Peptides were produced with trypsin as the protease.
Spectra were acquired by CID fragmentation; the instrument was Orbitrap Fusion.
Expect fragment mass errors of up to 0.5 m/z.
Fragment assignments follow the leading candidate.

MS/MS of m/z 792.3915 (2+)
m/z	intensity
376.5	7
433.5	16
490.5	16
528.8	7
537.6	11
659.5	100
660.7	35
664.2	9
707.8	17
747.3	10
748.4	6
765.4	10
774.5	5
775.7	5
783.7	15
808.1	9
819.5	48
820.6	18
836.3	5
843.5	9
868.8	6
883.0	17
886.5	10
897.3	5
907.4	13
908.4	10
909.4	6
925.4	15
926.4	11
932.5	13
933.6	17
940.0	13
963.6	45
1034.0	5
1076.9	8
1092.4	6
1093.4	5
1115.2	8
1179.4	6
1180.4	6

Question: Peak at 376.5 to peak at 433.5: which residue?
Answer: For a gap of 57.0, the match is glycine (G), with residue mass 57.0.

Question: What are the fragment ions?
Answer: 376.5 -> y1, 433.5 -> y2, 659.5 -> y4, 819.5 -> y5, 932.5 -> y6, 1092.4 -> y7, 1179.4 -> y8, 664.2 -> y9 2+, 765.4 -> b7, 925.4 -> b8, 747.3 -> b7-H2O, 907.4 -> b8-H2O, 897.3 -> a8, 783.7 -> precursor-H2O 2+, 660.7 -> y4 isotope, 748.4 -> b7-H2O isotope, 820.6 -> y5 isotope, 908.4 -> b8-H2O isotope, 926.4 -> b8 isotope, 1093.4 -> y7 isotope, 1180.4 -> y8 isotope

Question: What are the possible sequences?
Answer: VASFSC(cam)LC(cam)PEGK(tmt) [0.99]

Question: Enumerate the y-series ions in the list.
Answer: y1, y2, y4, y5, y6, y7, y8 and y9.